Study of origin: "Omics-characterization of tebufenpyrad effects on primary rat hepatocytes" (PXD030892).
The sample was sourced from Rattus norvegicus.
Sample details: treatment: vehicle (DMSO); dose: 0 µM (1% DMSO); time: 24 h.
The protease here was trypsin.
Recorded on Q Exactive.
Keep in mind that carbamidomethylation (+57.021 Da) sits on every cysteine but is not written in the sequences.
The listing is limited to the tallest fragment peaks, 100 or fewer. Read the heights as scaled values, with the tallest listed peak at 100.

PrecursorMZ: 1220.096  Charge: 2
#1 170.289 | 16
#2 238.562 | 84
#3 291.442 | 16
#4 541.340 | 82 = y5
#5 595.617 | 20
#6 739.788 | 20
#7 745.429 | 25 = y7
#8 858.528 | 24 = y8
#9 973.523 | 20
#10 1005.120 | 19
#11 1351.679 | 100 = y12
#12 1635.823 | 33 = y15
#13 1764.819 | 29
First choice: NSWSTVEANVACFDLGFPLGVR
Chance of being right: 60%
Alternative assignments: something else [40%]
Measured neutral mass: 2438.177 Da